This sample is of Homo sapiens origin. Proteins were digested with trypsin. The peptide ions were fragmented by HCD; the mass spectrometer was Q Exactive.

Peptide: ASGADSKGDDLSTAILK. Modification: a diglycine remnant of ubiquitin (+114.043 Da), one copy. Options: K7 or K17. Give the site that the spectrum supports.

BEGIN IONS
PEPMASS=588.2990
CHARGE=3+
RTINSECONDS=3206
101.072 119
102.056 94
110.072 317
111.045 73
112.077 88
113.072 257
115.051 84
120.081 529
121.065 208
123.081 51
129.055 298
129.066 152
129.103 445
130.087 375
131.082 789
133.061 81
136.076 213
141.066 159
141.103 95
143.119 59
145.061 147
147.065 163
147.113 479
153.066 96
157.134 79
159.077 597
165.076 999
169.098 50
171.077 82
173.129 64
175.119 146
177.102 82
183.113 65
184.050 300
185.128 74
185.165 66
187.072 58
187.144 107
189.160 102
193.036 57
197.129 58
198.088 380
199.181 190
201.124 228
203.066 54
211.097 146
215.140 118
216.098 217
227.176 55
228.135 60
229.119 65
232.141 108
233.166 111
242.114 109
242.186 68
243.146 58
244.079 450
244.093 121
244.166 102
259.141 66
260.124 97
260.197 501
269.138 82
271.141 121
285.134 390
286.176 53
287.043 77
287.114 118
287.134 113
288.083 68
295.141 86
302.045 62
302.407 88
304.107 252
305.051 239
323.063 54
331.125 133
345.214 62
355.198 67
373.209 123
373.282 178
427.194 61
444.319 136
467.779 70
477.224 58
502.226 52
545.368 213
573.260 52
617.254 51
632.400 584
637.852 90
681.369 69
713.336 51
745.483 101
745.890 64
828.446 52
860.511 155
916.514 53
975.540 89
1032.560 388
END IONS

site: K7 | peptide: ASGADSK[+114.0429]GDDLSTAILK. Ion(s) y1 at 147.113, y2 at 260.197 and y6 at 632.400: match for K7, no match for K17.

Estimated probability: 0.99
Interpreted peaks: 129.103: y1-H2O | 130.087: y1-NH3 | 131.082: a2 | 141.066: b2-H2O | 147.113: y1 | 159.077: b2 | 187.144: y3++ | 198.088: b3-H2O | 216.098: b3 | 242.114: internal STA-H2O | 242.186: y2-H2O | 244.093: internal GAD | 259.141: a4 | 260.124: internal STA | 260.197: y2 | 286.176: internal TAI | 287.134: b4 | 288.083: internal GDD | 331.125: internal SGAD | 373.209: internal LSTA | 373.282: y3 | 444.319: y4 | 502.226: internal DSK[+114.0429]G | 545.368: y5 | 632.400: y6 | 637.852: y11++ | 681.369: y12++ | 745.483: y7 | 860.511: y8 | 975.540: y9 | 1032.560: y10